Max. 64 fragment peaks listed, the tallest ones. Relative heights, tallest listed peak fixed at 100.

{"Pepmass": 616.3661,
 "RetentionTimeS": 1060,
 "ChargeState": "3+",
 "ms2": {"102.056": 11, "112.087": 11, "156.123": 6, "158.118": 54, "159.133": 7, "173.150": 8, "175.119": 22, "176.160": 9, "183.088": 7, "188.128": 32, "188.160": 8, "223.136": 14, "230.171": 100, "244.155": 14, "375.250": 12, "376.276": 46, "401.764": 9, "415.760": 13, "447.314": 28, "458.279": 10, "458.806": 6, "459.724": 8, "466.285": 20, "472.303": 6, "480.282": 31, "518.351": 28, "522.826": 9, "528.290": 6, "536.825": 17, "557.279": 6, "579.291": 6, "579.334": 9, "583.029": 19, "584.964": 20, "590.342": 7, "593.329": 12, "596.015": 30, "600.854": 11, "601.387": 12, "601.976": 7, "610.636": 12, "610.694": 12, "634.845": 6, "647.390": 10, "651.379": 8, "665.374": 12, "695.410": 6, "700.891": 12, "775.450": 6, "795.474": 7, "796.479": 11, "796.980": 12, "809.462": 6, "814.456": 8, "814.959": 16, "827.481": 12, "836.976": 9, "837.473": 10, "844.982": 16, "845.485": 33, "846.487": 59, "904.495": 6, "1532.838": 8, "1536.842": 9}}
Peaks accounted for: tag ion = 230.171, y1 = 376.276, y3 = 518.351, y2 = 447.314, b4^2 = 536.825, b6^2 = 665.374, b7^2 = 700.891, precursor-17^3 = 610.694, b5^2 = 600.854, imm E = 102.056, b1 = 458.279, y4 = 647.390, y5 = 775.450, b3^2 = 472.303, y6 = 904.495, y8^2 = 695.410
Leading candidate: (tmt)-K(succ)K(tmt)QEQEAAK(tmt), probability 0.90
Theoretical neutral mass: 1846.0769 Da
Precursor mass error: -0.2 ppm
Explained intensity: 32%
Protein: Cysteine--tRNA ligase, cytoplasmic (Cars1, Q9ER72)
Residues: 754-762
Order taken from the database: K2-Q3

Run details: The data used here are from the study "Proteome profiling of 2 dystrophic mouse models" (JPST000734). Species sampled: Mus musculus. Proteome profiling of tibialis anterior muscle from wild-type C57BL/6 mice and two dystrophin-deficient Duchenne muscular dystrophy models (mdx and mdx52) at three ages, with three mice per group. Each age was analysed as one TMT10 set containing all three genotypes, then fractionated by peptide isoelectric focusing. Sample conditions: strain: C57BL/6 background; material: tibialis anterior muscle; health: mixed: healthy and Duchenne muscular dystrophy models; time: 16 weeks of age; multiplexed genotypes: wild type, mdx, mdx52 (3 mice each); fraction: IEF fraction 70. The enzyme used for digestion was trypsin. For these measurements the instrument was Q Exactive and fragmentation was done by HCD.